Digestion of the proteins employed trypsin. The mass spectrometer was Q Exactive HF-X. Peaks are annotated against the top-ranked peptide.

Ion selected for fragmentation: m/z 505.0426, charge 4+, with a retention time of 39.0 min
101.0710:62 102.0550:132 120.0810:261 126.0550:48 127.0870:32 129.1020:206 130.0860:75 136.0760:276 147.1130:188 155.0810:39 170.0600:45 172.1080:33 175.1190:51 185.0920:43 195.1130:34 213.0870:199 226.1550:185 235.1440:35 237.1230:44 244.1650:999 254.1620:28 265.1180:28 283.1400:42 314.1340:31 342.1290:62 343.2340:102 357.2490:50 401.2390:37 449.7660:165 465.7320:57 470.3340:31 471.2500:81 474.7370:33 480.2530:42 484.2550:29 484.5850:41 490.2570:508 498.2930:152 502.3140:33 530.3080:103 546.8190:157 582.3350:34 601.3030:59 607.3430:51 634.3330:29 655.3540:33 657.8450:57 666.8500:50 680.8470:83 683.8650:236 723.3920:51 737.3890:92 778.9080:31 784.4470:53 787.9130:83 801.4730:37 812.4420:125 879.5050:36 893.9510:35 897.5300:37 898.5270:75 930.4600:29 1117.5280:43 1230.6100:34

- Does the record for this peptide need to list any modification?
  No modification to report.

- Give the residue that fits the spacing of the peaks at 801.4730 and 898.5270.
  Measured gap 97.0540 versus residue mass 97.0528: a match to proline (P).

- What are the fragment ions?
  y1: 175.12
y6: 801.47
y6^2: 401.24
y7: 898.53
y7^2: 449.77
y8^2: 498.29
y9^2: 546.82
b2: 254.16
b4: 530.31
b7: 812.44
y6-NH3: 784.45
a4: 502.31
PGQ internal: 283.14
imm Q: 101.07
imm Y: 136.08

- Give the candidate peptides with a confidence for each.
  #1 RPYLPGQLPPPPLYRPR (0.99)

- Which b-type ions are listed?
  b2, b4 and b7.

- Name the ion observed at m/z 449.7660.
  m/z 449.7660 = y7^2; the last 7 residues (PPLYRPR), charge 2+.

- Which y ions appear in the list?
  y1, y6, y7, y8 and y9.